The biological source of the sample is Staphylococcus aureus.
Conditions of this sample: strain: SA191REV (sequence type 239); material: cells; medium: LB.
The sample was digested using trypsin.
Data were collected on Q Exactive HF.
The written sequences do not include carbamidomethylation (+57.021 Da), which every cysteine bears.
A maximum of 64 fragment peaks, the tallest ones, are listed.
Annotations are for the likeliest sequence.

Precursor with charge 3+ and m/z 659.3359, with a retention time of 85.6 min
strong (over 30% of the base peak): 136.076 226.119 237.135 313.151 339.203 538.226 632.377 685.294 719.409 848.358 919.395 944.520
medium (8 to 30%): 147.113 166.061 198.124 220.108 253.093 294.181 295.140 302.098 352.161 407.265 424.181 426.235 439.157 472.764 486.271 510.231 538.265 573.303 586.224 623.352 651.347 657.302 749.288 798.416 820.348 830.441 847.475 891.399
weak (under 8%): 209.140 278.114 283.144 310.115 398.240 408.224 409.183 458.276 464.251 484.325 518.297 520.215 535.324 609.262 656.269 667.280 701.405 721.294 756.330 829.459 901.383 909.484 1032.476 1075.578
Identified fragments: 147.113 = y1, 294.181 = y2, 407.265 = y3, 535.324 = y4, 632.377 = y5, 719.409 = y6, 847.475 = y7, 944.520 = y8, 472.764 = y8²⁺, 237.135 = b2, 352.161 = b3, 409.183 = b4, 538.226 = b5, 685.294 = b6, 848.358 = b7, 919.395 = b8, 1032.476 = b9, 518.297 = y4-NH3, 701.405 = y6-H2O, 829.459 = y7-H2O, 830.441 = y7-NH3, 464.251 = y8-NH3²⁺, 520.215 = b5-H2O, 667.280 = b6-H2O, 901.383 = b8-H2O, 209.140 = a2, 510.231 = a5, 657.302 = a6, 891.399 = a8, 198.124 = int(PQ-CO), 226.119 = int(PQ), 253.093 = int(HD), 295.140 = int(PQS-H2O), 302.098 = int(DGE), 310.115 = int(HDG), 313.151 = int(PQS), 339.203 = int(LPQ), 426.235 = int(LPQS), 439.157 = int(HDGE), 486.271 = int(PQLF), 538.265 = int(PQSPQ), 651.347 = int(PQSPQL), 136.076 = immonium Y
Possible identities:
#1 VHDGEFYALPQSPQLFK [99%]
Modified residues: none
Elemental formula: C93H134N22O26
Calculated mass: 1974.9840 Da
Matched intensity: 86%
Cleavages seen: 15 of 16
Protein match: Aspartate--tRNA ligase (aspS, P67014)
Location: 188-204
Species: Staphylococcus aureus
Measured neutral mass: 1974.986 Da